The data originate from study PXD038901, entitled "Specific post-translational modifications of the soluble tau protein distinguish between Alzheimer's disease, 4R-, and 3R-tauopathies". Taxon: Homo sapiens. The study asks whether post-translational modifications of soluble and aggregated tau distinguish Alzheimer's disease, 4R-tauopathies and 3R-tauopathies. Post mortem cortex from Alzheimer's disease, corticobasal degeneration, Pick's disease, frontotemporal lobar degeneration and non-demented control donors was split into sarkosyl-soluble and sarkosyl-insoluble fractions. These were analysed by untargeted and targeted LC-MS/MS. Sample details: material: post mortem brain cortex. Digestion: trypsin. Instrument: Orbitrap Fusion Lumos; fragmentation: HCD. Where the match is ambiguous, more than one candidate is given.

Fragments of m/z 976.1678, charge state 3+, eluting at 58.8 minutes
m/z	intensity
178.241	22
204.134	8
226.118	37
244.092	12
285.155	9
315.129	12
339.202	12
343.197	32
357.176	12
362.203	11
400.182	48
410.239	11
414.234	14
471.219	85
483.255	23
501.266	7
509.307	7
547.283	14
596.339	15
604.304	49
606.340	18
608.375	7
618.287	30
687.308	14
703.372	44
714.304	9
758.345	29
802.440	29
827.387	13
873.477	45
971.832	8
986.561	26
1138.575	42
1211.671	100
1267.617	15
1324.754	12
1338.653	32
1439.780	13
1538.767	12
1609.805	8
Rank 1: (carb)-LQDAFSAIGQNADLDLPQIAVVGGQSAGK [0.90]
Modified residues: carbamylation on the N-terminus
Chemical formula: C126H204N36O44
Share of listed intensity explained: 72%
Bond coverage: 15 of 28
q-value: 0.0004
Neutral mass: 2925.482 Da
Order not fixed by the main ion series: L1-Q2, S6-L14, P17-Q18, G24-Q25, S26-A27, G28-K29
Explained peaks:
178.241	22	unassigned
204.134	8	y2+
226.118	37	int. PQ
244.092	12	int. QD
285.155	9	b2+
315.129	12	int. QDA
339.202	12	int. LPQ
343.197	32	unassigned
357.176	12	unassigned
362.203	11	y4+
400.182	48	b3+
410.239	11	int. PQIA
414.234	14	unassigned
471.219	85	b4+
483.255	23	unassigned
501.266	7	unassigned
509.307	7	int. PQIAV
547.283	14	y6+
596.339	15	unassigned
604.304	49	y7+
606.340	18	y13++
608.375	7	int. PQIAVV
618.287	30	b5+
687.308	14	b6-H2O+
703.372	44	y8+
714.304	9	unassigned
758.345	29	b7-H2O+
802.440	29	y9+
827.387	13	unassigned
873.477	45	y10+
971.832	8	unassigned
986.561	26	y11+
1138.575	42	unassigned
1211.671	100	y13+
1267.617	15	unassigned
1324.754	12	y14+
1338.653	32	unassigned
1439.780	13	y15+
1538.767	12	unassigned
1609.805	8	unassigned